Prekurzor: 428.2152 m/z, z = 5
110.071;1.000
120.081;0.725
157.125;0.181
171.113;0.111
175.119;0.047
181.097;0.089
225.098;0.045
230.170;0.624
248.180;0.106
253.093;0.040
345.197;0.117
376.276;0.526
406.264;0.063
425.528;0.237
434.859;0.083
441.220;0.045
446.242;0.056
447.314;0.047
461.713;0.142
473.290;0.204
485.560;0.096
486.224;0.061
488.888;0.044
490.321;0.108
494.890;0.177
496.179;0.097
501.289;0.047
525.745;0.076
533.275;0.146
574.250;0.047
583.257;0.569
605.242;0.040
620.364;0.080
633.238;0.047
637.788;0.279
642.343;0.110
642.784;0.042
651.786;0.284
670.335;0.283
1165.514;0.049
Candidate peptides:
* [+229.1629]-DTSHHDQDHPTFNK[+229.1629], probability 0.99
Calculated monoisotopic mass: 2136.0390 Da
Precursor mass error: +0.3 ppm
Explained intensity: 76%
Bond coverage: 10 of 13
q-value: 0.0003
Source protein: Alpha-1-antitrypsin (SERPINA1, P01009)
Position in protein: 36-49
Organism: Homo sapiens
Neutral mass: 2136.040 Da
Specificity: one end was not made by the enzyme
Residues the ladder does not order: H5-D6, P10-F12
Peaks accounted for:
imm. H	110.071
imm. F	120.081
tag ion	230.170
b8^2	583.257
y1	376.276
b9^2	651.786
b4	670.335
y2-17	473.290
b3	533.275
b6^2	461.713
b1	345.197
a4	642.343
y2	490.321
HDQD internal	496.179
b9^3	434.859
y3-17	620.364
b7^2	525.745
b2	446.242
b8	1165.514
b8-18^2	574.250
SH internal	225.098
b9-18^2	642.784
HD internal	253.093

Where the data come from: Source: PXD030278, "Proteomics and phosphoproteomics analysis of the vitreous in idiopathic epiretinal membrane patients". Source organism: Homo sapiens. Conditions of this sample: material: vitreous humor. The protein sample was treated with trypsin for digestion. Which instrument and fragmentation? Orbitrap Exploris 480 and HCD.